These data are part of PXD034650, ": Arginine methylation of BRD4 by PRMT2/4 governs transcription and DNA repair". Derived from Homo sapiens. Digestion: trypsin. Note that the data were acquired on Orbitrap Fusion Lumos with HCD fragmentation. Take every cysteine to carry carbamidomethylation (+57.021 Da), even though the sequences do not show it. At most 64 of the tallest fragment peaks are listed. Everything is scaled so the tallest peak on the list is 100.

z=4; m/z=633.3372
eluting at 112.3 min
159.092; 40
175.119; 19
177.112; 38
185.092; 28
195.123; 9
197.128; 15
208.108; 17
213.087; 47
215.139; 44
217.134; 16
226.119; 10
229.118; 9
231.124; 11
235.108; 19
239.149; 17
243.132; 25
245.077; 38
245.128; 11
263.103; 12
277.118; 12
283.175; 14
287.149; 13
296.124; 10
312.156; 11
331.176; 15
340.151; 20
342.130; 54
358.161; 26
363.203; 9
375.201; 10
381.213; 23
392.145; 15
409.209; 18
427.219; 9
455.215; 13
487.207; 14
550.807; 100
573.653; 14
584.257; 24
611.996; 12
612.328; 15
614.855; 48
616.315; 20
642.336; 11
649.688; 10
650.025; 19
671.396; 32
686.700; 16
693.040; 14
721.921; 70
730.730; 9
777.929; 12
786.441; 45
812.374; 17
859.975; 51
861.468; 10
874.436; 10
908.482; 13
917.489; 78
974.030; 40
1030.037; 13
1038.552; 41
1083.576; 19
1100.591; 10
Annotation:
ion	m/z
y1 +R	175.119
y9++	550.807
y10++ +K	614.855
y11++ +L	671.396
y12++ +T	721.921
y13++ +E	786.441
y14++ +F	859.975
y14+++	573.653
y15++ +D	917.489
y15+++	611.996
y16++ +I	974.030
y16+++	649.688
y17++ +E	1038.552
b2 +PD	213.087
b3 +E	342.130
b4 +I	455.215
b5 +E	584.257
b7 +ID	812.374
y9-NH3	1083.576
y13-NH3++	777.929
y15-H2O++	908.482
y17-NH3++	1030.037
a2	185.092
a4	427.219
TL-H2O internal	197.128
TL internal	215.139
ID internal	229.118
DF-CO internal	235.108
EI internal	243.132
DE internal	245.077
DF internal	263.103
FE internal	277.118
DEI-H2O internal	340.151
DEI internal	358.161
DFE internal	392.145
y15+++ isotope	612.328
y16+++ isotope	650.025
Top hit: PDEIEIDFETLKPSTLRELER
Estimated confidence: 0.90
Chemical formula: C111H180N28O39
Precursor mass error: +9.3 ppm
Cleavages seen: 12 of 20
Precursor neutral mass: 2529.320 Da
Order taken from the database: P1-D2, P13-E20